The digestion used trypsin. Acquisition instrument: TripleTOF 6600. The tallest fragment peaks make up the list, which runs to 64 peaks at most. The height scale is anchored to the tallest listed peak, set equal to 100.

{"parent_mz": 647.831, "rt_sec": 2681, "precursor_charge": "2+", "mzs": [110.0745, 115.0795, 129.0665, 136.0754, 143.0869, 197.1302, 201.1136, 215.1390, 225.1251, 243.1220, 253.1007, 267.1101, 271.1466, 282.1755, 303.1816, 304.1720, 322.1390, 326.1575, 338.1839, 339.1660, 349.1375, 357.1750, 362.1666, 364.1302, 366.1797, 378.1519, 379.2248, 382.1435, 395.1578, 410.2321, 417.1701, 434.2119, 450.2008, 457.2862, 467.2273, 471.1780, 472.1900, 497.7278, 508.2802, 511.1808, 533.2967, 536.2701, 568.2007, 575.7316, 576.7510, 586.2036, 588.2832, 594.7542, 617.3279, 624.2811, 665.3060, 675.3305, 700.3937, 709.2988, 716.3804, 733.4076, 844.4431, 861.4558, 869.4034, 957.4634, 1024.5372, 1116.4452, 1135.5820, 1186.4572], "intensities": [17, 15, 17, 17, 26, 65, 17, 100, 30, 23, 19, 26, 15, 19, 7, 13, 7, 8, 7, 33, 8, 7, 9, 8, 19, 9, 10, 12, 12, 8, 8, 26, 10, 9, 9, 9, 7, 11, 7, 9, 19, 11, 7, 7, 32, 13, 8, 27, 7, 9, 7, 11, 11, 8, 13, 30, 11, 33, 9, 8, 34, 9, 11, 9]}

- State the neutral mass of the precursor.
  Evaluating 2 × (m/z − 1.00728) gives 1293.647 Da.

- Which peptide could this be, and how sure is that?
  AAQYQSLVMAGR [confident]

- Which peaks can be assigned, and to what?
  * 136.08 = immonium Y
* 271.15 = b3
* 303.18 = y3
* 434.21 = b4
* 533.30 = y5
* 716.38 = y7-NH3
* 733.41 = y7
* 844.44 = y8-NH3
* 861.46 = b8
* 1024.54 = y9
* 1135.58 = y10-NH3

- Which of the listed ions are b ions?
  b3, b4 and b8.

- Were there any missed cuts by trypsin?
  No missed cleavages.

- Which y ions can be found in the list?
  y3, y5, y7 and y9.

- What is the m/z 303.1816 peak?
  The peak at m/z 303.1816 is y3: the last 3 residues (AGR), charge 1+.